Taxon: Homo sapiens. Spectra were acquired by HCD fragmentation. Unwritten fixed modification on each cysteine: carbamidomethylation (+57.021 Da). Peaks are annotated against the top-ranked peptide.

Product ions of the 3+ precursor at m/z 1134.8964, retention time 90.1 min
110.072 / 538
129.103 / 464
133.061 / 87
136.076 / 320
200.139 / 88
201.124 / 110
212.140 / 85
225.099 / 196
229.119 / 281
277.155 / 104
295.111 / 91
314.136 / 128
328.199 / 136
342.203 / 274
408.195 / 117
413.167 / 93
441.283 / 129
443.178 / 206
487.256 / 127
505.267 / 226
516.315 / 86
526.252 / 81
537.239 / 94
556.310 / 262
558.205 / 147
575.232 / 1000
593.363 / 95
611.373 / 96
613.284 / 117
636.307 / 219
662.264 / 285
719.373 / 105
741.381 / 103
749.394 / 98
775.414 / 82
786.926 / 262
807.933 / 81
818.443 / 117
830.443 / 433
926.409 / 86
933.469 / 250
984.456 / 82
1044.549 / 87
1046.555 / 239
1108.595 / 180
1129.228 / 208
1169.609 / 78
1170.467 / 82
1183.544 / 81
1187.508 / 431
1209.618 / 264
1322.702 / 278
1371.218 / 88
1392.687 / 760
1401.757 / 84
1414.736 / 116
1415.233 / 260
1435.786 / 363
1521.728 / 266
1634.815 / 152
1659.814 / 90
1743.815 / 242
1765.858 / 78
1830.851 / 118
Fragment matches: {"133.061": "y1 +N", "575.232": "y5", "662.264": "y6 +S", "1187.508": "y11", "1743.815": "y16", "1830.851": "y17 +S", "984.456": "y18 2+ +H", "200.139": "b2 +KA", "328.199": "b3 +Q", "441.283": "b4 +L", "556.310": "b5 +D", "719.373": "b6 +Y", "818.443": "b7 +V", "933.469": "b8 +D", "1046.555": "b9 +L", "1209.618": "b10 +Y", "1322.702": "b11 +L", "1435.786": "b12 +I", "786.926": "b13 2+ +H", "830.443": "b14 2+ +S", "1044.549": "b18 2+", "1108.595": "b19 2+ +K", "1371.218": "b24 2+", "1414.736": "b25 2+ +S", "558.205": "y5-NH3", "212.140": "b4-H2O 2+", "1129.228": "p-NH3 3+", "201.124": "int SL", "225.099": "int HS", "229.119": "int LD", "277.155": "int LY", "314.136": "int PTD", "413.167": "int PGEE", "443.178": "int PTDE", "505.267": "int DLYL", "526.252": "int PGEEL", "613.284": "int PGEELS", "110.072": "immonium H", "136.076": "immonium Y", "1415.233": "b25 2+ iso1"}
ID: KAQLDYVDLYLIHSPMSLKPGEELSPTDEN (firm, 99%)
Cleavages seen: 18 of 29
Species: Homo sapiens
Observed mass: 3401.667 Da